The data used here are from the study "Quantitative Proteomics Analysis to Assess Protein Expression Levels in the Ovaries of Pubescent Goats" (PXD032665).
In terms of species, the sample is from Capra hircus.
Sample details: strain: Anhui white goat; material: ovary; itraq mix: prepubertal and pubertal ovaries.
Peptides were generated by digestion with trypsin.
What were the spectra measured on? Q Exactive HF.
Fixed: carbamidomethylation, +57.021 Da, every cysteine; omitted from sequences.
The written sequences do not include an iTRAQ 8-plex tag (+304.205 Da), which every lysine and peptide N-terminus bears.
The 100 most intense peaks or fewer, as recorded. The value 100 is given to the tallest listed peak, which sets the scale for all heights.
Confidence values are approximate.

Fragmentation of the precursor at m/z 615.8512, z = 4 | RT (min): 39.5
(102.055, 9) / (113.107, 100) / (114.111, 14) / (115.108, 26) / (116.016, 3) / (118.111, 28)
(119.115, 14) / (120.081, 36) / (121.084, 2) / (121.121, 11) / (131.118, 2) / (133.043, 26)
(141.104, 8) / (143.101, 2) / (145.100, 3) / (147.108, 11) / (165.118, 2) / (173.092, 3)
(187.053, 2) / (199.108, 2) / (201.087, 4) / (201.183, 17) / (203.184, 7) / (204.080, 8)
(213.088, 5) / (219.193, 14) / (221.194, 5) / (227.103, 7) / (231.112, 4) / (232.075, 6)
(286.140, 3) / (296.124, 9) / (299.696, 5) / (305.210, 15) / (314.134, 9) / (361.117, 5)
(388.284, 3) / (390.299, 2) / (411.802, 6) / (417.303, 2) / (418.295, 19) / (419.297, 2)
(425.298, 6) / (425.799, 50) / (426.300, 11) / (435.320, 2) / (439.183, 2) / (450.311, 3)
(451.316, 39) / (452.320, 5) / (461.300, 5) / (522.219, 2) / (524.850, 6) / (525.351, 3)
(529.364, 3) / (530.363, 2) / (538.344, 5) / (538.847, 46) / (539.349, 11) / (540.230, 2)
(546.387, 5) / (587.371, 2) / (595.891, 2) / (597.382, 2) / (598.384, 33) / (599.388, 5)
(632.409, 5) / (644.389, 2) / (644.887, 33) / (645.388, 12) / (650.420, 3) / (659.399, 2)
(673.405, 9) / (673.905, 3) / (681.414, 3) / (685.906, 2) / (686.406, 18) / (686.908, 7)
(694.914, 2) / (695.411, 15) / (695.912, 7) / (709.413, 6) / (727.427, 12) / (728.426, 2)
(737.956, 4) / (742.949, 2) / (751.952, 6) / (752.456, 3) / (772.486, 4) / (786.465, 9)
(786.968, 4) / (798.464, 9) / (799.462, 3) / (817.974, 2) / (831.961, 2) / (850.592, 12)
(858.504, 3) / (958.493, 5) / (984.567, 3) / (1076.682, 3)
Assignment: LKPEPDTLCAEFK [99%]
Modified residues: only the fixed ones
Formula: C90[13C]21H182N25[15N]3O31S
Calculated mass: 2459.3862 Da
Mass error: -4.3 ppm
Backbone bonds with an ion: 11 of 12
Order not fixed by the main ion series: P3-E4
Fragment annotation: 113.11 -> reporter; 425.80 -> b2²⁺; 538.85 -> b4²⁺; 451.32 -> y1; 644.89 -> b6²⁺; 598.38 -> y2; 118.11 -> reporter; 115.11 -> reporter; 133.04 -> imm C(cam); 418.30 -> b1; 686.41 -> b7-H2O²⁺; 305.21 -> whole tag; 695.41 -> b7²⁺; 114.11 -> reporter; 119.12 -> reporter; 850.59 -> b2; 645.39 -> b6²⁺+i; 727.43 -> y3; 539.35 -> b4²⁺+i; 121.12 -> reporter; 426.30 -> b2²⁺+i; 798.46 -> y4; 102.06 -> imm E; 314.13 -> PDT internal; 296.12 -> PDT-H2O internal; 204.08 -> CA-CO internal; 686.91 -> b7-H2O²⁺+i; 695.91 -> b7²⁺+i; 227.10 -> PE internal; 232.08 -> CA internal; 751.95 -> b8²⁺; 709.41 -> y3-H2O; 958.49 -> y5; 599.39 -> y2+i; 299.70 -> y2²⁺; 452.32 -> y1+i; 361.12 -> CAE internal; 213.09 -> PD internal; 201.09 -> AE internal; 1076.68 -> b4; 173.09 -> AE-CO internal; 752.46 -> b8²⁺+i; 799.46 -> y4+i; 659.40 -> KPE internal; 199.11 -> PE-CO internal; 728.43 -> y3+i; 742.95 -> b8-H2O²⁺; 390.30 -> a1; 587.37 -> b5²⁺; 439.18 -> PEPD internal; 540.23 -> PEPDT internal; 831.96 -> b9²⁺; 419.30 -> b1+i